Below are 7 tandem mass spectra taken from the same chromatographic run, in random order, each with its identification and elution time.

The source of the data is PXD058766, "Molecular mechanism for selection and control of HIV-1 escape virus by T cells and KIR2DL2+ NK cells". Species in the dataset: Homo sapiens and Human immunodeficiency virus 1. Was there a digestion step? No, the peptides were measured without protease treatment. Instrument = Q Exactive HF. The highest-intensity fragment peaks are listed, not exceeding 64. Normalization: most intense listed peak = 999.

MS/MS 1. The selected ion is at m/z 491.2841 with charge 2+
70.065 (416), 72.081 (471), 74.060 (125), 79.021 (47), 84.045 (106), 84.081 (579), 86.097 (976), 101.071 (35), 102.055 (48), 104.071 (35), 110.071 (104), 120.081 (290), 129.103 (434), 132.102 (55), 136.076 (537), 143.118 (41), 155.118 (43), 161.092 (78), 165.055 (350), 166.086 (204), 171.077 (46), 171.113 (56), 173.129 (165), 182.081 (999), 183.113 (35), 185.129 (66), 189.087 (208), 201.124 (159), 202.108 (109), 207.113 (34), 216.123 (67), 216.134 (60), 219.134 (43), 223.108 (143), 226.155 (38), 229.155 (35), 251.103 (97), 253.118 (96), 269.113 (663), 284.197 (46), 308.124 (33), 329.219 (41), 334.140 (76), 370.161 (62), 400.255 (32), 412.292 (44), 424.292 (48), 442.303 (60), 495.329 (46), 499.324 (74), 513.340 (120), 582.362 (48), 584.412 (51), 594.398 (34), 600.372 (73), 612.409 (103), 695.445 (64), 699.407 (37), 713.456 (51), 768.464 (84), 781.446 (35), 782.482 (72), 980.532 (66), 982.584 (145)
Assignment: LSKLAVTSY
Reliability: 99%
Assigned peaks:
72.081	imm. V
74.060	imm. T
84.081	imm. K-17
86.097	imm. L/I
136.076	imm. Y
143.118	AV-28 internal
161.092	TS-28 internal
171.077	TS-18 internal
171.113	AV internal
173.129	a2
182.081	y1
183.113	b2-18
185.129	LA internal
189.087	TS internal
201.124	b2
216.134	SK internal
251.103	y2-18
269.113	y2
284.197	LAV internal
329.219	b3
370.161	y3
400.255	SKLA internal
412.292	KLAV internal
424.292	b4-18
442.303	b4
495.329	b5-18
513.340	b5
584.412	a6
594.398	b6-18
612.409	b6
695.445	b7-18
713.456	b7
781.446	y7
782.482	b8-18
RT: 47.7 min

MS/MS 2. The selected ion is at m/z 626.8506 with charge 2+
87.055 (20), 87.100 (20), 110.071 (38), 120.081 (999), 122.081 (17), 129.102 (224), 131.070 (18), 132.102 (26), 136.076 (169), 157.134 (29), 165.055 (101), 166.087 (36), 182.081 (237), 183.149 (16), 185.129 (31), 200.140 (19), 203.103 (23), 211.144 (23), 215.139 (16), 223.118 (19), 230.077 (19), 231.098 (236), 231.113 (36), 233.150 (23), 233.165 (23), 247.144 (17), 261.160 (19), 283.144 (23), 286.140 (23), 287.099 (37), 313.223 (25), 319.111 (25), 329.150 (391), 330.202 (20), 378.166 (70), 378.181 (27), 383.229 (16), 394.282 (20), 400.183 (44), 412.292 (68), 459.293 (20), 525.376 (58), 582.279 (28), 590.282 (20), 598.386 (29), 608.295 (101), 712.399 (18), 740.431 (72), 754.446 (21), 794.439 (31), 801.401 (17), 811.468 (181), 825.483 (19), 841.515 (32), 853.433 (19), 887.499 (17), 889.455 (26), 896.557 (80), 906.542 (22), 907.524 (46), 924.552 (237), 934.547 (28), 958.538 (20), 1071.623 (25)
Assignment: LAKVINDGLFY
Reliability: 99%
Assigned peaks:
87.055	imm. N
120.081	imm. F
136.076	imm. Y
157.134	a2
182.081	y1
185.129	b2
200.140	AK internal
230.077	ND internal
233.165	LF-28 internal
261.160	LF internal
286.140	DGL internal
287.099	NDG internal
313.223	b3
329.150	y2
394.282	b4-18
400.183	INDG internal
412.292	b4
525.376	b5
754.446	b7
794.439	b8-17
811.468	b8
896.557	a9
906.542	b9-18
907.524	b9-17
924.552	b9
1071.623	b10
RT: 65.4 min

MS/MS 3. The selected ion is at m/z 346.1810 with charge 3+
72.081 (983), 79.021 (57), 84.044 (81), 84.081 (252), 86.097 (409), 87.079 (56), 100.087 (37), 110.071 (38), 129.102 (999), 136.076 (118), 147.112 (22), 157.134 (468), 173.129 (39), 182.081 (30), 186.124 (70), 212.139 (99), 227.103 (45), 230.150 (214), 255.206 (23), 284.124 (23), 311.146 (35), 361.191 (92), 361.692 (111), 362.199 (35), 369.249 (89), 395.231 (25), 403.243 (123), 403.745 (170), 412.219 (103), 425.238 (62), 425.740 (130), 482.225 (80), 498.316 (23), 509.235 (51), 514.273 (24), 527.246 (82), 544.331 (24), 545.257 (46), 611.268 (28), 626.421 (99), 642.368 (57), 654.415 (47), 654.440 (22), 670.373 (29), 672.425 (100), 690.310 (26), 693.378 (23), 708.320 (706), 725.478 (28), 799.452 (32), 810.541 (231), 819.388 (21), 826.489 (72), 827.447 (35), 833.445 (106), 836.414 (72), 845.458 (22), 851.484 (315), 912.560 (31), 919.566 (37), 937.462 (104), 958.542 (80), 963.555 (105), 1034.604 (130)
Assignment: VTKPEGKDY
Reliability: 99%
Assigned peaks:
72.081	imm. V
84.044	imm. E-18
84.081	imm. K-17
136.076	imm. Y
173.129	a2
182.081	y1
284.124	PEG internal
412.219	KPEG internal
482.225	y4
527.246	PEGKD internal
611.268	y5
690.310	y6-18
708.320	y6
819.388	y7-17
836.414	y7
937.462	y8
RT: 27.1 min

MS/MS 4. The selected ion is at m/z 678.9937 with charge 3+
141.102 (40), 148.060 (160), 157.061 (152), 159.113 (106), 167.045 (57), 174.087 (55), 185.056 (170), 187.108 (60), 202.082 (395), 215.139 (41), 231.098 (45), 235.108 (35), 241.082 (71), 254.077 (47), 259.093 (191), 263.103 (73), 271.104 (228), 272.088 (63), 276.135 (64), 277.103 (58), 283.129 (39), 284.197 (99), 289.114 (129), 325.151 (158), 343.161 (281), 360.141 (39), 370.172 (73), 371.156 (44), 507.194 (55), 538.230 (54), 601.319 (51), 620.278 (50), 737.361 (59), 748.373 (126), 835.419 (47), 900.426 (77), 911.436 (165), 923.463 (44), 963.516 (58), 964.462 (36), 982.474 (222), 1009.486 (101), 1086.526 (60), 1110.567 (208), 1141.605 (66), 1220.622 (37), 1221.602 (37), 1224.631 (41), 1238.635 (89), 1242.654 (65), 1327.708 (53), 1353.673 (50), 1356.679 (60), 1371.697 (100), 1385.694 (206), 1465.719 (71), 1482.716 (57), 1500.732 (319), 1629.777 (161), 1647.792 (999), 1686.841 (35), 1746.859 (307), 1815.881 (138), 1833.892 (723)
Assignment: SNSVFDFQKAYKLTEEE
Reliability: 99%
Assigned peaks:
148.060	y1
159.113	SV-28 internal
174.087	a2
185.056	b2-17
187.108	SV internal
202.082	b2
215.139	LT internal
231.098	TE internal
235.108	AY internal
259.093	y2-18
263.103	FD internal
271.104	b3-18
272.088	b3-17
276.135	FQ internal
277.103	y2
289.114	b3
360.141	TEE internal
370.172	b4-18
371.156	b4-17
507.194	y4
538.230	FDFQ internal
620.278	y5
748.373	y6
911.436	y7
964.462	y8-18
982.474	y8
1110.567	y9
1220.622	y10-18
1221.602	y10-17
1238.635	y10
1385.694	y11
1482.716	y12-18
1500.732	y12
1629.777	y13-18
1647.792	y13
1746.859	y14
1815.881	y15-18
1833.892	y15
RT: 64.6 min

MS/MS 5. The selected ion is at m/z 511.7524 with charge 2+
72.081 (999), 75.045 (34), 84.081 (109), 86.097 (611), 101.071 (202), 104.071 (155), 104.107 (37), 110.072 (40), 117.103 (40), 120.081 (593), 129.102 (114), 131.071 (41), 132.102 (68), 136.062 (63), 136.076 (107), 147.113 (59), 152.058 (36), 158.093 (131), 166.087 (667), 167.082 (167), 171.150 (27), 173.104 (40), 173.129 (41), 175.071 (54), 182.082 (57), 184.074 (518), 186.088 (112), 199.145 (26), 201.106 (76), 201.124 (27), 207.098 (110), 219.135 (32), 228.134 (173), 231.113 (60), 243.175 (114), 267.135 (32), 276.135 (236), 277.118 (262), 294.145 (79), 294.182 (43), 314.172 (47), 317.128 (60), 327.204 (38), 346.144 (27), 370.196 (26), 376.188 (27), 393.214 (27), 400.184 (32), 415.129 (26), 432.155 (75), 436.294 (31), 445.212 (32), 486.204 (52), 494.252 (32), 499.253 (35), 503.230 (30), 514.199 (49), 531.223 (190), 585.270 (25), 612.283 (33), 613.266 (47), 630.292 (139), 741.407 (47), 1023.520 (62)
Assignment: NAMDVVVQF
Reliability: 99%
Assigned peaks:
72.081	imm. V
101.071	imm. Q
120.081	imm. F
158.093	a2
166.087	y1
171.150	VV-28 internal
186.088	b2
199.145	VV internal
228.134	VQ internal
276.135	y2-18
277.118	y2-17
294.145	y2
314.172	DVV internal
317.128	b3
327.204	VVQ internal
346.144	MDV internal
376.188	y3-17
393.214	y3
415.129	b4-17
432.155	b4
445.212	MDVV internal
503.230	a5
514.199	b5-17
531.223	b5
612.283	b6-18
613.266	b6-17
630.292	b6
RT: 77.4 min

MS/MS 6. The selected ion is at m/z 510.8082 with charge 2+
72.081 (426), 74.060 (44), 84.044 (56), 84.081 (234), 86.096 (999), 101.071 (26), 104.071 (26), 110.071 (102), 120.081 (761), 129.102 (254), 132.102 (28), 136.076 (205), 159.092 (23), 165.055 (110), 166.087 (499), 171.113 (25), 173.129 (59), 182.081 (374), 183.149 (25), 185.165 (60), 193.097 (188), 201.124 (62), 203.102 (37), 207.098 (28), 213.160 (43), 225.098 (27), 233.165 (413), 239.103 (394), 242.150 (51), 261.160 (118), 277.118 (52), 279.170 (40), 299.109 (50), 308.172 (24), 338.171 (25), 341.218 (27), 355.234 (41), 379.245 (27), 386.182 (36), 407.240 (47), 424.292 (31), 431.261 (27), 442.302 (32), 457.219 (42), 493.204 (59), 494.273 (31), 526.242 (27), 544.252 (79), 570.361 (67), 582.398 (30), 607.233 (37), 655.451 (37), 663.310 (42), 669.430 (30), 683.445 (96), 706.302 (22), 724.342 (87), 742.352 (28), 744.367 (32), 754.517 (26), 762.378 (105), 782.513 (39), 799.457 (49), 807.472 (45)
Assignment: LSKIQLVGY
Reliability: 99%
Assigned peaks:
72.081	imm. V
84.044	imm. Q-17
84.081	imm. K-17
86.096	imm. L/I
101.071	imm. Q
136.076	imm. Y
173.129	a2
182.081	y1
201.124	b2
239.103	y2
338.171	y3
341.218	QLV internal
355.234	IQL internal
424.292	b4-18
442.302	b4
570.361	b5
655.451	a6
683.445	b6
754.517	a7
782.513	b7
RT: 56.4 min

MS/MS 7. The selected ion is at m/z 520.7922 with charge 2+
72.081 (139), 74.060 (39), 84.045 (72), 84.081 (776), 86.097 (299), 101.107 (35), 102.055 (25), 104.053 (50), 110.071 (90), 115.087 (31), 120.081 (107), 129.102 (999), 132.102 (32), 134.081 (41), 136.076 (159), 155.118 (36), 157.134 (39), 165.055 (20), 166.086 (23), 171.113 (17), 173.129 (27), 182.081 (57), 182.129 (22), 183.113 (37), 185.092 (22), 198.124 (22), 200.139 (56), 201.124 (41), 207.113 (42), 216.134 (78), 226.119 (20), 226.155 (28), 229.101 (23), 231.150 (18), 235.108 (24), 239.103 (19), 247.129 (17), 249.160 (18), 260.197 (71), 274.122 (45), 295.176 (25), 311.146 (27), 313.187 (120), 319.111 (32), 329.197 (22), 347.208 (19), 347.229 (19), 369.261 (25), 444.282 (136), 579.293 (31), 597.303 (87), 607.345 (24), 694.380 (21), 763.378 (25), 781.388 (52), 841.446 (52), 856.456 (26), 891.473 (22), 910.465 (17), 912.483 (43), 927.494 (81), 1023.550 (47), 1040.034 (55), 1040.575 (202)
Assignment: KAFSYPSKL
Reliability: 99%
Assigned peaks:
84.081	imm. K-17
86.097	imm. L/I
101.107	a1
120.081	imm. F
132.102	y1
136.076	imm. Y
182.129	b2-18
183.113	b2-17
200.139	b2
260.197	y2
295.176	PSK-18 internal
313.187	PSK internal
329.197	b3-18
347.208	b3
347.229	y3
444.282	y4
579.293	b5-18
597.303	b5
607.345	y5
694.380	y6
763.378	b7-18
781.388	b7
841.446	y7
891.473	b8-18
912.483	y8
1040.575	parent
RT: 42.6 min